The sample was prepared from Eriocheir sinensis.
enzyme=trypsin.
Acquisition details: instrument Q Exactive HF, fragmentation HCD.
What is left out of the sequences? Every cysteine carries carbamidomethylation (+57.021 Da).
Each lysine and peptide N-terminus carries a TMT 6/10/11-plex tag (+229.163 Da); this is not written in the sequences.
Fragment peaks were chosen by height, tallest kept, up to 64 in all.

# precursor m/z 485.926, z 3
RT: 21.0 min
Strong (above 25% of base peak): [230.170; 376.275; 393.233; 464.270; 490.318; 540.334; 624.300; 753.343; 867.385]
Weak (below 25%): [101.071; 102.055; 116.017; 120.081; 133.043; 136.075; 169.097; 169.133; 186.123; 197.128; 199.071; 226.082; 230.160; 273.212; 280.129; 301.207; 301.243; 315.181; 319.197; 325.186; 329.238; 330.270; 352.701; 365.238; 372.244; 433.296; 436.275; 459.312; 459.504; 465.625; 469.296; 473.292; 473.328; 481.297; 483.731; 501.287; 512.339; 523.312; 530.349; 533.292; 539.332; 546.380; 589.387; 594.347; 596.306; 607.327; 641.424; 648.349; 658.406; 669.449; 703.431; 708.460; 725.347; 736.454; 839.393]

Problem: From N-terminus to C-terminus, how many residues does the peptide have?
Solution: The peptide has 8 residues.

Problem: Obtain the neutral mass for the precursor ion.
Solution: The value is 1454.756 Da, the product of (m/z − 1.00728) and 3.

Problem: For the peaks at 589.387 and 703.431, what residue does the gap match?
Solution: Measured gap 114.044 versus residue mass 114.043: a match to asparagine (N).

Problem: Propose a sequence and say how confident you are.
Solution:
#1 YACENVNK [99%]

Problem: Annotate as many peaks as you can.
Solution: 102.06 is immonium E, 133.04 is immonium C(cam), 136.08 is immonium Y, 230.17 is intact tag, 365.24 is a(1), 376.28 is y(1), 393.23 is b(1), 436.28 is a(2), 464.27 is b(2), 473.29 is y(2)-NH3, 490.32 is y(2), 589.39 is y(3), 596.31 is a(3), 624.30 is b(3), 703.43 is y(4), 725.35 is a(4), 753.34 is b(4), 839.39 is a(5), 867.39 is b(5)

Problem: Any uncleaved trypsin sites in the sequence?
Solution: Missed cleavages: none.